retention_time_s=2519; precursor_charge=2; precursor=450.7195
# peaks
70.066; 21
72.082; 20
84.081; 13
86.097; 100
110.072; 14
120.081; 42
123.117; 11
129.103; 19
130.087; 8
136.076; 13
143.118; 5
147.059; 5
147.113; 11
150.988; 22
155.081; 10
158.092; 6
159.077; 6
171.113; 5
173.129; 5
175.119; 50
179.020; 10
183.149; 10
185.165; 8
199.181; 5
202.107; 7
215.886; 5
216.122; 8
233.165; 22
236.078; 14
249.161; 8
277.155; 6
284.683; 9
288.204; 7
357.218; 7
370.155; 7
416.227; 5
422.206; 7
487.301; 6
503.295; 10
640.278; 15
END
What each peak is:
y1 147.113
y3 422.206
y5 640.278
y1-H2O 129.103
y1-NH3 130.087
a2 233.165
imm. K-NH3 84.081
imm. L/I 86.097
imm. F 120.081
Rank 1: LFSMC(+71.04)TK (40%)

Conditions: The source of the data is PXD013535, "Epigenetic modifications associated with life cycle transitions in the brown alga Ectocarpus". The sample comes from Ectocarpus siliculosus. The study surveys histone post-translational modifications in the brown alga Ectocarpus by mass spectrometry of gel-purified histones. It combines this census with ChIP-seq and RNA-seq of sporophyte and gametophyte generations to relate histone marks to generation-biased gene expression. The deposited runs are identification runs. Conditions of this sample: strain: Ec32; material: histones from isolated nuclei; extract: acid-extracted histones, SDS-PAGE gel band, protease digest. Proteins were cut into peptides with trypsin. Note that the data were acquired on Q Exactive HF-X with HCD fragmentation.